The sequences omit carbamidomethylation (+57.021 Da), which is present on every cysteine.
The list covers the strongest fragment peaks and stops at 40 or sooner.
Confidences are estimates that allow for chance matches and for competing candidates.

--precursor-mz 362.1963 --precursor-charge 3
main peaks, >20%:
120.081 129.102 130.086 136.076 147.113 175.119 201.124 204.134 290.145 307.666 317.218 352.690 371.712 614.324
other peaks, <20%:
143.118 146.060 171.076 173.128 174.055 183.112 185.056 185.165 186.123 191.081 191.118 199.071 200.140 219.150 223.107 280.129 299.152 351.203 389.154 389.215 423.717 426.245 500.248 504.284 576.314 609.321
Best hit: DNIKPQVDR 0.99
From protein: Adenosylhomocysteinase (ahcy-b, A0A2B4SSI8); Location: 321-329; Precursor neutral mass: 1083.567 Da; Order not shown by the fragments: D1-I3, P5-Q6
Explained peaks:
* 175.119 = y1
* 290.145 = y2
* 299.152 = y5-NH3++
* 307.666 = y5++
* 371.712 = y6++
* 389.215 = y3
* 500.248 = y4-NH3
* 614.324 = y5

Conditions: This one is from Stylophora pistillata. The study asks how two pocilloporid corals, Stylophora pistillata and Pocillopora damicornis, adjust their proteomes to ocean acidification. Colonies were kept for about two months in seawater at control (~480 ppm), moderate (~940 ppm) or high (~2800 ppm) pCO2, and whole-body tissue was analysed by label-free quantitative proteomics with three or more replicates per species and treatment. The sample: material: whole body tissue; treatment: seawater pCO2 ~480 ppm (control); time: 62 days; medium: seawater at 28 C; method: Q Exactive HF, label-free. Proteolytic enzyme: trypsin. Frag. method: HCD.